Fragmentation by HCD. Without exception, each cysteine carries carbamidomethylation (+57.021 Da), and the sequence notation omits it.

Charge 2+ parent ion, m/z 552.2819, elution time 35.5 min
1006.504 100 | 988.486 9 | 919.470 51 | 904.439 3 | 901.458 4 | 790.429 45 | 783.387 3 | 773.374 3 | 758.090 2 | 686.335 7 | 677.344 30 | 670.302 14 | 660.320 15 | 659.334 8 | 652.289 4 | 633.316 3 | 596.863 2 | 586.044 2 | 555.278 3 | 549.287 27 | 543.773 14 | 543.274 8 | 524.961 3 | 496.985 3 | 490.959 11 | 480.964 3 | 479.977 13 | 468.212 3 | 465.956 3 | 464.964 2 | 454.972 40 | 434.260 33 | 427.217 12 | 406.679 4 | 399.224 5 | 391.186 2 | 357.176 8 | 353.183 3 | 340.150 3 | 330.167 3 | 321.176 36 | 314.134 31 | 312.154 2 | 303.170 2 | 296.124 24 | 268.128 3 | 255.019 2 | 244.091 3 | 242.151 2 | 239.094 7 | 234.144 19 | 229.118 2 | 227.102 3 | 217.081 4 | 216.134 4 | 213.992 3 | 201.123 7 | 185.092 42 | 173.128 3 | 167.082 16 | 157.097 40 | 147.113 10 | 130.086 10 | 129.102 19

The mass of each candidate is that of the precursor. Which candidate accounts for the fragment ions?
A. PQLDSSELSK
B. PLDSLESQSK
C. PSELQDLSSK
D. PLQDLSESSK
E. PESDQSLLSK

Choice C (PSELQDLSSK).

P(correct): 0.99
Assigned peaks: 147.113 -> y1 | 234.144 -> y2 | 321.176 -> y3 | 434.260 -> y4 | 549.287 -> y5 | 677.344 -> y6 | 790.429 -> y7 | 919.470 -> y8 | 1006.504 -> y9 | 185.092 -> b2 | 314.134 -> b3 | 427.217 -> b4 | 555.278 -> b5 | 670.302 -> b6 | 783.387 -> b7 | 129.102 -> y1-H2O | 130.086 -> y1-NH3 | 216.134 -> y2-H2O | 659.334 -> y6-H2O | 660.320 -> y6-NH3 | 330.167 -> y6-H2O++ | 901.458 -> y8-H2O | 988.486 -> y9-H2O | 167.082 -> b2-H2O | 296.124 -> b3-H2O | 652.289 -> b6-H2O | 157.097 -> a2 | 399.224 -> a4 | 543.274 -> p-H2O++ | 543.773 -> p-NH3++ | 173.128 -> int LS-CO | 201.123 -> int LS | 217.081 -> int SE | 229.118 -> int DL | 242.151 -> int LQ | 244.091 -> int QD | 357.176 -> int LQD